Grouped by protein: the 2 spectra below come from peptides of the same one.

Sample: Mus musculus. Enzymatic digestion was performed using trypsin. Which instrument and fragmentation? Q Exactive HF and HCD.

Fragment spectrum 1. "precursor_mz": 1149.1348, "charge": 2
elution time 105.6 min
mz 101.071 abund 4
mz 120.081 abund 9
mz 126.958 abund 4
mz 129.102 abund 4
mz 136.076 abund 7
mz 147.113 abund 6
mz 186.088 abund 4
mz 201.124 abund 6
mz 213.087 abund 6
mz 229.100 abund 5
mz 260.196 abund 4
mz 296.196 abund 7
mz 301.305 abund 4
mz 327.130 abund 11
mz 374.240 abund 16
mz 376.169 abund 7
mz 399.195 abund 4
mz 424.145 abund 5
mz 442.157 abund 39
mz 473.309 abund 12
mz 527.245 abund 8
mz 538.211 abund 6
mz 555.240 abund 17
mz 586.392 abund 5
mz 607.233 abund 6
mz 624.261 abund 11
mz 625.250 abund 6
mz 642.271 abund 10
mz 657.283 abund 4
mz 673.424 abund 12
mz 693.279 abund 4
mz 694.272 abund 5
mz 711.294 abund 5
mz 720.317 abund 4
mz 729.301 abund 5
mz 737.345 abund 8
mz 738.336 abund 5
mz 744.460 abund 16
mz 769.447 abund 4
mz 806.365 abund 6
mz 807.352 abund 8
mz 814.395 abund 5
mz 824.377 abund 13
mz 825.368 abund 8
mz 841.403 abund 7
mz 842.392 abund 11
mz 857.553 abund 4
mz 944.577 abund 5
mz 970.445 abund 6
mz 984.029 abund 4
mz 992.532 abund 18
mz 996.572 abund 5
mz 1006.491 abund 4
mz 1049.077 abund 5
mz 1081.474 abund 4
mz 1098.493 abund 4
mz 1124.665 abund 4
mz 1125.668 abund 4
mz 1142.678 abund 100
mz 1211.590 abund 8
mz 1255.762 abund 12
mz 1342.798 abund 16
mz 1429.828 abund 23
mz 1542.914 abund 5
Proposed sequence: LSIPDNDLSSLPTSIASLVNLK
Confidence: firm, 99%
Assignments:
y1	147.113
y2	260.196
y3	374.240
y4	473.309
y5	586.392
y6	673.424
y7	744.460
y8	857.553
y9	944.577
y11	1142.678
y12	1255.762
y13	1342.798
y14	1429.828
y15	1542.914
y19++	992.532
y20++	1049.077
b2	201.124
y1-H2O	129.102
y11-H2O	1124.665
y19-NH3++	984.029
b3-H2O	296.196
b7-H2O	737.345
b7-NH3	738.336
PD internal	213.087
PDN internal	327.130
PDND internal	442.157
PDNDL internal	555.240
PDNDLS internal	642.271
y11-H2O isotope	1125.668

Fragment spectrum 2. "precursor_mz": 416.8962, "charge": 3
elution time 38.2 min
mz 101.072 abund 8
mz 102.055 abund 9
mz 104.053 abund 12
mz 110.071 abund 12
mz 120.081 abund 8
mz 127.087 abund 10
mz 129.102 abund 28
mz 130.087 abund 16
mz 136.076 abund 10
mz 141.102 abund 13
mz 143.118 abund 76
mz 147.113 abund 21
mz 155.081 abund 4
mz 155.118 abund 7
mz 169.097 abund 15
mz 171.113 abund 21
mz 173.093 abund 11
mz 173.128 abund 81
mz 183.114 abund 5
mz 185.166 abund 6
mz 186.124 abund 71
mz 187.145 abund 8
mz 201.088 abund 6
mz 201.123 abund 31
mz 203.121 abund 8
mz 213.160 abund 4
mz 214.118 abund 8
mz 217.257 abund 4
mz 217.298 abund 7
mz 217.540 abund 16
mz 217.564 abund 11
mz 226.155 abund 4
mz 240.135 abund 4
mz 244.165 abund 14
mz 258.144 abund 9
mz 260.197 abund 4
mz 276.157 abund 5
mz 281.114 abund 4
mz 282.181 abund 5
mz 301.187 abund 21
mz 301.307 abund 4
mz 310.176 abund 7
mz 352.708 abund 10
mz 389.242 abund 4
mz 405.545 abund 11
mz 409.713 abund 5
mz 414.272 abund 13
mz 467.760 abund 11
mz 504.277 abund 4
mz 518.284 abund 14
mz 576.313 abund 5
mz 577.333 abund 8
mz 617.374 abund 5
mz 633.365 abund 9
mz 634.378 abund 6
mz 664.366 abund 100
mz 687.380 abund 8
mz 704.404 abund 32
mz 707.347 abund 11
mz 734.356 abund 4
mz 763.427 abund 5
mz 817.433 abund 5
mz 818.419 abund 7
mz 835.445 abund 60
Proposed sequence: NVTVMSLRSNK
Confidence: firm, 99%
Assignments:
y1	147.113
y5	617.374
y6	704.404
y6++	352.708
y7	835.445
y8++	467.760
y9++	518.284
b2	214.118
y1-H2O	129.102
y1-NH3	130.087
y6-NH3	687.380
y7-H2O	817.433
y7-NH3	818.419
y7-NH3++	409.713
a2	186.124
immonium M	104.053
Likely also present: AVSYLGPK (2+), giving b2 171.113, y2 244.165, b3 258.144, y3 301.187, y4 414.272, y5 577.333, y6 664.366

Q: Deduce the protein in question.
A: Leucine-rich repeat-containing protein 7 (Lrrc7, Q80TE7).

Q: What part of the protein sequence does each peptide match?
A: LSIPDNDLSSLPTSIASLVNLK (74-95), NVTVMSLRSNK (346-356).

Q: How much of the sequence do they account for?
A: Coverage by residue: 33 of 1490 (2%).